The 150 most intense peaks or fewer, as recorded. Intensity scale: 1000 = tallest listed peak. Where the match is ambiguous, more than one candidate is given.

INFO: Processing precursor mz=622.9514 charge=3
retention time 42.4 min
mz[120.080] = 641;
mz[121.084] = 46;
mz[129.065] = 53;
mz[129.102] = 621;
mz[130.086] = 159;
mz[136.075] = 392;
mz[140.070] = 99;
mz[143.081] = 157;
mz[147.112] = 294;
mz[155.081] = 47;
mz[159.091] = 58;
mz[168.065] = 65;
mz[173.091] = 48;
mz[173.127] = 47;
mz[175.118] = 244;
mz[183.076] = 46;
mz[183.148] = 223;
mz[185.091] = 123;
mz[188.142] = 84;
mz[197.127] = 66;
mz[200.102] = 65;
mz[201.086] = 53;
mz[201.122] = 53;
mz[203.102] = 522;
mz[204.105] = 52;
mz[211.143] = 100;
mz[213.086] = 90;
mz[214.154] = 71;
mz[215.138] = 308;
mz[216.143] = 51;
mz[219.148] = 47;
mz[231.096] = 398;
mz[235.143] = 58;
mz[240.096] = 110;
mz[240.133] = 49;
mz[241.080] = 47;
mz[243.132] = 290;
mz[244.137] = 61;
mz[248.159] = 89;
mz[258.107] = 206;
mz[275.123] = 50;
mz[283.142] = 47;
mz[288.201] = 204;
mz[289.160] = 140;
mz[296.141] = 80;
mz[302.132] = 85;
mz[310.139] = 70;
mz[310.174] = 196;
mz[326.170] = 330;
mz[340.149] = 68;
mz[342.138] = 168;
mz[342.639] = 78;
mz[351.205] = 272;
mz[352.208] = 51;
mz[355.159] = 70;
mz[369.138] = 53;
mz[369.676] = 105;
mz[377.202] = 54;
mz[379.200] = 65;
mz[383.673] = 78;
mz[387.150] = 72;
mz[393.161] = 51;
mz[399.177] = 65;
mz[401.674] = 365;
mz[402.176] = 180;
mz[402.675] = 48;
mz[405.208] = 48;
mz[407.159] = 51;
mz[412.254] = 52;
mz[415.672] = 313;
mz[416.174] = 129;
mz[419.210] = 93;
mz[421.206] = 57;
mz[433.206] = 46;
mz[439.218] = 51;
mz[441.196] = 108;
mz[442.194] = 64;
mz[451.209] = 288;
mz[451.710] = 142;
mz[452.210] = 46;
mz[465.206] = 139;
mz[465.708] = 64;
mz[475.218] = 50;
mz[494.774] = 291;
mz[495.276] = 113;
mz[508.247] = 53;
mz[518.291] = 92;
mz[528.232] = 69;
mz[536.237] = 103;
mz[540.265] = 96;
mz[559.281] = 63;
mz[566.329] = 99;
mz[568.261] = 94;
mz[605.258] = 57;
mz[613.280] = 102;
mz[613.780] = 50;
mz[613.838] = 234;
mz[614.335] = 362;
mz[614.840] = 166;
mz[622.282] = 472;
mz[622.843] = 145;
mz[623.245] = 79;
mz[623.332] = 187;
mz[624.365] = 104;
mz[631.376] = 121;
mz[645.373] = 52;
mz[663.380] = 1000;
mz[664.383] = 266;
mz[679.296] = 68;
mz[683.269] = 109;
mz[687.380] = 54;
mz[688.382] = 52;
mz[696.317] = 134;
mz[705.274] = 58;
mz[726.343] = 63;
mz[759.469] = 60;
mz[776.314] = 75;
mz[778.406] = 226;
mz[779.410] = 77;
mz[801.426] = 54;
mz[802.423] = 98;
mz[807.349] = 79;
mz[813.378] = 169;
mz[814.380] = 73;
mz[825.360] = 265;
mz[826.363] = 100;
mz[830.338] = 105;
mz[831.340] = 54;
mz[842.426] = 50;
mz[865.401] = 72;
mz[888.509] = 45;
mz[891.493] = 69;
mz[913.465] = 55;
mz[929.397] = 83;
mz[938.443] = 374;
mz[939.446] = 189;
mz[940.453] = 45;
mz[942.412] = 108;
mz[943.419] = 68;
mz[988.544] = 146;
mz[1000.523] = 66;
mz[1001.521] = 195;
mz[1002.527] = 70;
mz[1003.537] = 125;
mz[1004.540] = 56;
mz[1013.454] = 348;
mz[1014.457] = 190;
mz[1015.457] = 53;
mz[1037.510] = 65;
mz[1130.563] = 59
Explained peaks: y1 +K at 147.112; y2 +Y at 310.174; y3 +E at 439.218; y4 +E at 568.261; y5 +Q at 696.317; y6 +E at 825.360; y7 +L at 938.443; y8 +V at 1037.510; b3 +FNH at 399.177; b4 +H at 536.237; b5 +M[Oxidation] at 683.269; b5++ at 342.138; b6 +F at 830.338; b6++ at 415.672; b7 +V at 929.397; b7++ at 465.206; y1-H2O at 129.102; y1-NH3 at 130.086; y3-H2O at 421.206; y5-NH3 at 679.296; y5-NH3++ at 340.149; y6-H2O at 807.349; b6-NH3++ at 407.159; internal EQE-H2O at 369.138; internal EQE at 387.150; F immonium at 120.080; Y immonium at 136.075; F immonium isotope at 121.084; b5++ isotope at 342.639; b6++ isotope at 416.174; b7++ isotope at 465.708; y6 isotope at 826.363; b6 isotope at 831.340; y7 isotope at 939.446; y7 2nd isotope at 940.453
Ranked matches: {"FNHHM[Oxidation]FVLEQEEYK": 0.99}
Modifications: oxidation on M5 | Theoretical neutral mass: 1865.8407 Da | Mass error: -4.4 ppm | Bonds covered: 11 of 13 | Observed mass: 1865.832 Da | Residues the ladder does not order: F1-H3

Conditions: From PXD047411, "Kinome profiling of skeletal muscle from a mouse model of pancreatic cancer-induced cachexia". This one is from Mus musculus. Conditions of this sample: strain: C57BL/6J; material: quadriceps muscle; extract: multiplexed kinase inhibitor bead enrichment. Proteins were digested with trypsin. The spectra come from Q Exactive HF, and fragmentation was by HCD.